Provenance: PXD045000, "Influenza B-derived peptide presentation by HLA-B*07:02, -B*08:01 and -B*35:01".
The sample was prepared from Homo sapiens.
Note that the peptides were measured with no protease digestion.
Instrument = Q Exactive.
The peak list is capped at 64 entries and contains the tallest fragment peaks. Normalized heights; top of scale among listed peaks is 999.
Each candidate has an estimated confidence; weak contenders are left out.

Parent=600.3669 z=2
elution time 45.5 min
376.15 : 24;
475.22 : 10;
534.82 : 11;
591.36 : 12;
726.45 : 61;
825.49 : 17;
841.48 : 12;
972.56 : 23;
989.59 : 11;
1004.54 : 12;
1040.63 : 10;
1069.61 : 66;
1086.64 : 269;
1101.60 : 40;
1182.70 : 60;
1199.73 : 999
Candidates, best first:
- LPFGLVRREL | probable, 90%
Precursor error: +0.5 ppm | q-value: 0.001 | Measured neutral mass: 1198.719 Da
Peak assignments: 534.82 b9++, 591.36 p-H2O++, 825.49 y7-NH3, 972.56 y8-NH3, 989.59 y8, 1069.61 y9-NH3, 1086.64 y9, 1199.73 p